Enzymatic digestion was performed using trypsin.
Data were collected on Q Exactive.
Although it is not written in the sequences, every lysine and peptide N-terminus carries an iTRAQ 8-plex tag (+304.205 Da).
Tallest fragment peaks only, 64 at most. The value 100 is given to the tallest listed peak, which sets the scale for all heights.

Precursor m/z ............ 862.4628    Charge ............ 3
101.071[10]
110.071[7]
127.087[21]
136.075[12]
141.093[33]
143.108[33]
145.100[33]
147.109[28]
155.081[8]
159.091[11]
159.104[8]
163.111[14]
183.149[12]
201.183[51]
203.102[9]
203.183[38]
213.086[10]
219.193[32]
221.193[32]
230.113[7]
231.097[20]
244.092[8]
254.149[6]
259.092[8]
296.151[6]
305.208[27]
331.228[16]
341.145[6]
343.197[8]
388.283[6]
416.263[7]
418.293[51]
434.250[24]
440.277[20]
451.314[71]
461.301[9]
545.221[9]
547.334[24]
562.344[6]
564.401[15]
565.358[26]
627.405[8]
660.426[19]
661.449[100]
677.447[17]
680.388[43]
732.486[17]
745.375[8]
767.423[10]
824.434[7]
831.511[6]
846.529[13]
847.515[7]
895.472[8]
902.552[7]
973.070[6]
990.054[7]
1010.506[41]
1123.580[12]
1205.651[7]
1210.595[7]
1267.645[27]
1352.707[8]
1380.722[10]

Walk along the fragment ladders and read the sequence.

The precursor has m/z 862.4628 and charge 3+, which gives a neutral mass of 2584.367 Da.

y series, reading in from the C-terminus, initial value water plus a proton (19.018):
y1 451.314: +432.296 = K(+304.21)
y2 564.401: +113.087 = L/I
y3 661.449: +97.048 = P
y4 732.486: +71.037 = A
y5 846.529: +114.043 = N
y? 1205.651: +359.122 = an open gap
Difference between MH+ and the last y ion: 1379.72 = an open gap

From a start of one proton (1.007), the b ions read from the N-terminal end:
b1 418.293: +417.286 = L/I with the terminal +304.21
b2 565.358: +147.065 = F
b3 680.388: +115.030 = possibly D
b4 767.423: +87.035 = S
b5 824.434: +57.011 = G
b6 895.472: +71.038 = A
b7 1010.506: +115.034 = D
b8 1123.580: +113.074 = L/I
b9 1210.595: +87.015 = S

Between the cleavages of b 1210.595 and y 1205.651, by the precursor mass: 170.14 = an open gap

The steps fix LF<115.030>SGADLS<170.14><359.122>NAPLK, where a mass stands for residues that they leave open. L = Leu or Ile.

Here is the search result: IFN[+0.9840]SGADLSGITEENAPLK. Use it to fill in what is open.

115.030: N[+0.9840], 115.027 by calculation
170.14: GI, 170.106 by calculation
359.122: TEE, 359.133 by calculation
Whole peptide: calculated 2584.385 Da, measured 2584.367.

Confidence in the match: confident, 99%
Matched peaks:
ion	m/z
internal TE-CO	203.102
internal TE-H2O	213.086
internal TE	231.097
internal EN	244.092
internal EE	259.092
intact tag	305.208
y3^2	331.228
b1	418.293
y1	451.314
y2	564.401
b2	565.358
y3	661.449
b3	680.388
y4	732.486
b4	767.423
b5	824.434
y5	846.529
b6	895.472
b7	1010.506
b8	1123.580
y8	1205.651
b9	1210.595
b10	1267.645
b11	1380.722